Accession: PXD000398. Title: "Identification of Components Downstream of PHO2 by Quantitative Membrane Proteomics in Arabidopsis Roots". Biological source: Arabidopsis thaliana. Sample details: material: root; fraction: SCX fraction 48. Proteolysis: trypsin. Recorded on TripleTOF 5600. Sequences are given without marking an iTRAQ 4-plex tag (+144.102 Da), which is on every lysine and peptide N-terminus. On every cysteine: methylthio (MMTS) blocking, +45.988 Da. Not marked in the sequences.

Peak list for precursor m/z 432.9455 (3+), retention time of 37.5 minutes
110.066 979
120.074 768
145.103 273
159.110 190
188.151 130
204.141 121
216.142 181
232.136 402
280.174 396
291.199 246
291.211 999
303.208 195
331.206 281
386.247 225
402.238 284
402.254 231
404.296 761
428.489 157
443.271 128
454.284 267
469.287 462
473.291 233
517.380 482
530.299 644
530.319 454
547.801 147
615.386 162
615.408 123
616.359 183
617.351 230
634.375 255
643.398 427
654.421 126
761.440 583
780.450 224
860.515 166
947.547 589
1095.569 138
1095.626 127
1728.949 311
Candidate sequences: {"SVAAGLHLIK": "99%"}
Modified residues: only the fixed ones
Chemical formula: C54[13C]6H105N15[15N]2O14
Intensity explained: 38%
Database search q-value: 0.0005
Order not fixed by the main ion series: none
Explained peaks:
| m/z | ion |
|---|---|
| 204.141 | a1 |
| 232.136 | b1 |
| 291.211 | y1 |
| 303.208 | a2 |
| 331.206 | b2 |
| 402.254 | b3 |
| 404.296 | y2 |
| 473.291 | b4 |
| 517.380 | y3 |
| 530.299 | b5 |
| 643.398 | b6 |
| 780.450 | b7 |